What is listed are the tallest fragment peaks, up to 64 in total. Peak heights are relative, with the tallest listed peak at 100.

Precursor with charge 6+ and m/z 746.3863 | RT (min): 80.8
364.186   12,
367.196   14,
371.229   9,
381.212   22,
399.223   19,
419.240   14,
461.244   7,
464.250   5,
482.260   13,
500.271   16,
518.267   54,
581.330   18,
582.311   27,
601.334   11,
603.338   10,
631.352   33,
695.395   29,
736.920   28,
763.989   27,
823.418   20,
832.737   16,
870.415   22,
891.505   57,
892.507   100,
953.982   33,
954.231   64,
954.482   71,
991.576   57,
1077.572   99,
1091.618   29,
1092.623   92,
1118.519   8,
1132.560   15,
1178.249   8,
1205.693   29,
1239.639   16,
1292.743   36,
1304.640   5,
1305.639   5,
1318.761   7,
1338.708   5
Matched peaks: 419.24 y3, 582.31 y4, 695.40 y5, 1077.57 y9, 603.34 y10^2+, 1318.76 y11, 364.19 b3, 461.24 b4
Shortlist:
  LYSPTVPLAHEYSVESEDRIGTPTHDFLLKPGDLLYFPR | weak, 60%
Probably co-isolated: LVEGILHAPDAGWGNLVYVVNYPKDNK (4+, m/z 746.14): 399.22 b4, 601.33 y5, 1239.64 y10, 1338.71 y11

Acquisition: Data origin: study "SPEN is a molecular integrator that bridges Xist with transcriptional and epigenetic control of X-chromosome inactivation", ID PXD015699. Taxon: Mus musculus. Recorded for this sample: material: nuclear extract; extract: GFP-trap immunoprecipitate. Proteolytic enzyme: trypsin. Instrument = Q Exactive HF-X; fragmentation = HCD.